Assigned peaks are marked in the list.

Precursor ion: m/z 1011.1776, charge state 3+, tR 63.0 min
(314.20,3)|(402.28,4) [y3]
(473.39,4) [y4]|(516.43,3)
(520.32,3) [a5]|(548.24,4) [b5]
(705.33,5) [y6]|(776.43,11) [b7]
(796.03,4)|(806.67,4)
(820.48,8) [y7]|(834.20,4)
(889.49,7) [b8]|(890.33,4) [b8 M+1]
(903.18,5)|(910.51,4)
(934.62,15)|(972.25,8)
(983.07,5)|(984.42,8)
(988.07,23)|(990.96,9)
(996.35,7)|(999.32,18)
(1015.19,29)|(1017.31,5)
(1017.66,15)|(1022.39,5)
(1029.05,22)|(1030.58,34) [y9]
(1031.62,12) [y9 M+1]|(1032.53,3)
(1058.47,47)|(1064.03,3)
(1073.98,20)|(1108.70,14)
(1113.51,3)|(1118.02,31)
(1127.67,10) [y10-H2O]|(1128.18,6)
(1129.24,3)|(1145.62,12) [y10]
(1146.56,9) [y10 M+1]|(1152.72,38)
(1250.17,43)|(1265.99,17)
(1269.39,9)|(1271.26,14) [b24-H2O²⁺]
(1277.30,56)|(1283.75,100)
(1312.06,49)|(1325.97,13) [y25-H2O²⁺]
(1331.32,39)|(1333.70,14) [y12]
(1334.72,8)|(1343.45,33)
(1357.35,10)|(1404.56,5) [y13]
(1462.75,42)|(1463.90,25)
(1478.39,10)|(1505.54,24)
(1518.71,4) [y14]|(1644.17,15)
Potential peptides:
1. YAEALEVIPLTIAENAGMDPIDTMANLR (prob. 0.90)
PTMs: none
Theoretical neutral mass: 3030.5042 Da
Mass error: +2.2 ppm
Bond coverage: 12 of 27
Species: Nitrosopumilus maritimus

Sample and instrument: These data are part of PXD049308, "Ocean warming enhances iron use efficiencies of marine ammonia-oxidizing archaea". Sample from Nitrosopumilus maritimus SCM1. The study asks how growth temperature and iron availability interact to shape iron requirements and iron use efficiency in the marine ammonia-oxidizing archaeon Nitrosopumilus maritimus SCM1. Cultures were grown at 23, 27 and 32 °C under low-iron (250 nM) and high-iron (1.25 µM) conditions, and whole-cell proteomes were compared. Mid-exponential cells; proteins extracted by modified bead-beating method, trypsin digested; LC-MS/MS on Dionex nanoLC coupled to Thermo Orbitrap Fusion. Recorded for this sample: strain: SCM1; material: whole cells; medium: trace metal clean medium with 1 mM ammonia. Proteolytic enzyme: trypsin. Mass spectrometer used: Orbitrap Fusion. Expect fragment mass errors of up to 0.5 m/z.